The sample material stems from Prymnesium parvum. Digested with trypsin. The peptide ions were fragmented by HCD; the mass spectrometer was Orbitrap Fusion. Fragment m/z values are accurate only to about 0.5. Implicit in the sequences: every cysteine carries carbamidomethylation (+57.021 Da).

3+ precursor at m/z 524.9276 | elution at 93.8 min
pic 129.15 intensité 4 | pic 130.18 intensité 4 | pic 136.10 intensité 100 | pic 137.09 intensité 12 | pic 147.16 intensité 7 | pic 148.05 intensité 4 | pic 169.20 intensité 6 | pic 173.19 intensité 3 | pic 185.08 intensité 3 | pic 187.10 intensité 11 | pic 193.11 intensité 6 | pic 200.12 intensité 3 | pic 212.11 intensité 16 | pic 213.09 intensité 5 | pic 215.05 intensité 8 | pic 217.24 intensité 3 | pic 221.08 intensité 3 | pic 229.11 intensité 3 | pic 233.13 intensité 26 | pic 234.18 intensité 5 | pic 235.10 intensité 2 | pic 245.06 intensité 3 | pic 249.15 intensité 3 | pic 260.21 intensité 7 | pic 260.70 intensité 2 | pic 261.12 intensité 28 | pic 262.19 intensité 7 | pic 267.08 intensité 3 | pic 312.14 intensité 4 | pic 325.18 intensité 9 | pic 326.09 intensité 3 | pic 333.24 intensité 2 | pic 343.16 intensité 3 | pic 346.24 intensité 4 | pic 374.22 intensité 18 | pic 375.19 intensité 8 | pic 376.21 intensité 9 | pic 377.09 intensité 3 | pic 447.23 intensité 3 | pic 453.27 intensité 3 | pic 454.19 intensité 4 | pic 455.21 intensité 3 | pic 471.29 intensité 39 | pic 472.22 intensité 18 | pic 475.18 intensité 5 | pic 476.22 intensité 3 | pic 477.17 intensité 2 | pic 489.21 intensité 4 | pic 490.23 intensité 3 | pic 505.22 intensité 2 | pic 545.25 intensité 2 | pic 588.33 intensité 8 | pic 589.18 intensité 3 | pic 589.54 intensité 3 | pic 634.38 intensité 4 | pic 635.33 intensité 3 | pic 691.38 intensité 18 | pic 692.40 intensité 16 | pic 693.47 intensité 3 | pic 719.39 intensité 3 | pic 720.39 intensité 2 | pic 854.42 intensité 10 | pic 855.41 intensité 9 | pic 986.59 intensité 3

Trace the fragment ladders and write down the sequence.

Since the precursor at m/z 524.9276 has charge 3+, its neutral mass is 1571.761 Da.

y ions: C-terminus first, starting mass water plus a proton (19.018):
y1 147.16: +128.14 = K/Q
y2 260.21: +113.05 = L/I
y3 374.22: +114.01 = N
y4 471.29: +97.07 = P
y5 634.38: +163.09 = Y
y6 691.38: +57.00 = G
y7 854.42: +163.04 = Y
Subtract the last y ion from the whole peptide (MH+): 718.35 = residues not identified by this step

b series read N-terminus first; origin at a proton (1.007):
b2 215.05: +214.04 = possibly D + V, or L/I + T
b3 312.14: +97.09 = P
b4 475.18: +163.04 = Y
b5 588.33: +113.15 = L/I
b6 719.39: +131.06 = M

Sequence with mass gaps: (214.04 Da)PYLMYGYPNL(K/Q). Read L as L or I.

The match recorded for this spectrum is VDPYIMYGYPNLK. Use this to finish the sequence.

214.04 Da is VD, whose residues add up to 214.095.
The peptide's calculated mass is 1571.769 Da.

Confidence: secure, 99%
Explained peaks:
mz,ion
136.10,imm Y
471.29,y4
374.22,y3
691.38,y6
187.10,a2
854.42,y7
215.05,b2
588.33,b5
260.21,y2
147.16,y1
475.18,b4
346.24,y6++
129.15,y1-H2O
312.14,b3
634.38,y5
453.27,y4-H2O
719.39,b6
589.18,b5 isotope